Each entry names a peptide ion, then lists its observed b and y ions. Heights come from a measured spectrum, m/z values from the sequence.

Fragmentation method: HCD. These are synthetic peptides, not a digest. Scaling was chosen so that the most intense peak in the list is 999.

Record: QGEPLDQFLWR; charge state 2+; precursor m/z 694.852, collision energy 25
175.119	111	y1
186.087	146	b2
315.130	492	b3
361.198	213	y2
474.282	117	y3
489.264	3	y7++
525.267	21	b5
537.790	914	y8++
602.311	42	y9++
621.351	149	y4
630.822	3	y10++
640.294	31	b6
749.409	205	y5
768.352	11	b7
864.436	326	y6
915.421	10	b8
977.520	75	y7
1028.505	19	b9
1074.573	999	y8
1203.616	52	y9
1214.584	14	b10
1260.637	44	y10

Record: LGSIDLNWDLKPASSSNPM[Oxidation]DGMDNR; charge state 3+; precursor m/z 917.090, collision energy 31
171.113	255	b2
175.119	117	y1
258.145	482	b3
289.162	758	y2
371.229	50	b4
404.189	70	y3
427.660	22	y7++
476.187	999	y8++
486.256	322	b5
533.208	36	y9++
535.229	40	y4
592.251	712	y5
599.340	60	b6
707.278	243	y6
713.383	45	b7
747.801	282	y14++
811.849	138	y15++
854.313	95	y7
868.391	136	y16++
899.462	47	b8
899.952	34	b17++
925.904	83	y17++
951.366	693	y8
1014.489	79	b9
1018.944	107	y18++
1065.409	62	y9
1075.965	156	y19++
1127.573	51	b10
1132.507	77	y20++
1152.441	58	y10
1190.021	159	y21++
1239.473	59	y11
1246.563	24	y22++
1290.079	29	y23++
1318.589	33	y24++
1326.505	77	y12
1397.542	42	y13
1494.595	402	y14
1798.897	36	b17

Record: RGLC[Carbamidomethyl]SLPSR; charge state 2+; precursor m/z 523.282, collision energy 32
175.119	810	y1
214.130	26	b2
262.151	23	y2
327.214	30	b3
344.184	22	b6++
359.204	221	y3
392.710	16	b7++
472.288	102	y4
487.245	76	b4
559.320	119	y5
574.277	326	b5
687.361	999	b6
719.350	162	y6
784.413	16	b7
832.435	110	y7
871.445	378	b8
889.456	603	y8

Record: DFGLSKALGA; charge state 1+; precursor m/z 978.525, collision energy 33
147.076	10	y2
260.160	23	y3
263.103	243	b2
320.124	999	b3
433.208	257	b4
459.293	207	y5
520.240	237	b5
546.325	152	y6
648.335	85	b6
659.409	14	y7
716.430	32	y8
719.372	703	b7
832.456	221	b8
863.499	26	y9
889.478	40	b9

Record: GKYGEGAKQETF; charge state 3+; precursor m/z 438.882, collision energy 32
136.074	345	immonium Y
166.086	999	y1
186.124	362	b2
267.134	90	y2
349.187	112	b3
406.208	77	b4
460.235	49	b9++
524.757	59	b10++
535.251	76	b5
652.330	37	y5
663.310	135	b7
791.405	75	b8

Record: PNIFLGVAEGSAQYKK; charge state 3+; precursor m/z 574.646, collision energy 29
147.113	480	y1
212.103	887	b2
275.208	147	y2
325.187	450	b3
362.703	85	y6++
391.214	285	y7++
438.271	184	y3
455.735	185	y8++
472.255	310	b4
491.254	553	y9++
540.788	118	y10++
566.330	247	y4
569.299	754	y11++
585.340	182	b5
625.841	481	y12++
637.367	238	y5
642.361	799	b6
699.375	586	y13++
724.399	426	y6
741.429	470	b7
755.917	357	y14++
781.420	999	y7
812.466	200	b8
812.938	411	y15++
910.463	528	y8
981.500	699	y9
1080.568	53	y10
1137.590	219	y11
1250.674	49	y12

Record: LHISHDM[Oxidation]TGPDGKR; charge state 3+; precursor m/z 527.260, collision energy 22
175.119	75	y1
251.150	454	b2
360.235	88	y3
364.234	103	b3
425.697	71	b7++
439.213	55	y8++
496.727	53	y9++
504.732	148	b9++
572.315	121	y5
608.772	309	y11++
610.772	100	b11++
629.337	59	y6
665.314	999	y12++
703.330	122	b13++
703.352	122	b6
730.384	68	y7
733.844	56	y13++

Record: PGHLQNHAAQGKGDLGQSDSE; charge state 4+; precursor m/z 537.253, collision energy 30
148.060	999	y1
155.081	54	b2
235.092	758	y2
292.140	155	b3
350.119	22	y3
371.185	7	b11+++
392.696	413	b7++
405.224	92	b4
428.215	455	b8++
437.151	16	y4
463.733	232	b9++
471.232	105	b14+++
508.927	118	b15+++
527.763	200	b10++
527.934	126	b16+++
556.273	136	b11++
570.620	199	b17+++
599.631	140	b18+++
620.321	47	b12++
637.973	410	b19+++
647.326	90	b6
648.831	53	b13++
666.984	133	b20+++
706.345	150	b14++
762.887	128	b15++
784.385	118	b7
791.398	120	b16++
855.422	162	b8
855.427	162	b17++
871.390	16	y17++
898.943	36	b18++
926.459	71	b9
956.456	46	b19++
1054.518	37	b10
1111.539	12	b11

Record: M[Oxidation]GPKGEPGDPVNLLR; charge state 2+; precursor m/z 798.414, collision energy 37
175.119	104	y1
205.064	21	b2
288.203	11	y2
302.117	25	b3
401.287	11	y3
430.212	22	b4
487.233	29	b5
491.719	7	b10++
515.330	22	y4
598.274	12	b12++
616.276	81	b6
647.859	22	y12++
696.386	72	y13++
711.451	999	y6
724.896	36	y14++
826.478	11	y7
883.500	30	y8
885.377	61	b9
980.552	576	y9
1081.498	6	b11
1109.595	59	y10
1166.616	230	y11
1294.711	33	y12

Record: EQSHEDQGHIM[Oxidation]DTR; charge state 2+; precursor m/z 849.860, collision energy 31
175.119	52	y1
276.167	999	y2
391.194	57	y3
482.199	91	b4
538.229	120	y4
611.242	136	b5
651.313	92	y5
677.794	312	y11++
721.310	263	y12++
726.269	138	b6
785.339	36	y13++
788.372	50	y6
845.393	126	y7
854.328	108	b7
911.349	90	b8
973.452	203	y8
1048.408	55	b9
1088.479	167	y9
1161.492	55	b10
1217.521	162	y10
1423.554	161	b12

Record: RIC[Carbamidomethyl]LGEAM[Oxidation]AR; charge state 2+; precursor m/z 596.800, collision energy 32
175.119	973	y1
246.156	311	y2
270.192	69	b2
365.189	83	b6++
400.708	160	b7++
430.223	125	b3
464.229	398	y4
474.225	149	b8++
518.749	29	y9++
543.307	210	b4
593.271	45	y5
600.329	234	b5
650.293	148	y6
729.371	999	b6
763.377	69	y7
800.408	557	b7
923.407	142	y8
947.444	239	b8
1018.481	156	b9
1036.491	238	y9

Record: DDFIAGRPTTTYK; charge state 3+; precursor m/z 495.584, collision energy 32
147.113	255	y1
231.061	274	b2
310.176	144	y2
378.130	138	b3
411.224	31	y3
433.740	12	y7++
462.251	196	y8++
491.214	14	b4
497.769	999	y9++
512.271	15	y4
554.311	645	y10++
613.319	29	y5
627.846	326	y11++
685.359	147	y12++
710.372	71	y6
923.495	39	y8
994.532	110	y9
1107.616	14	y10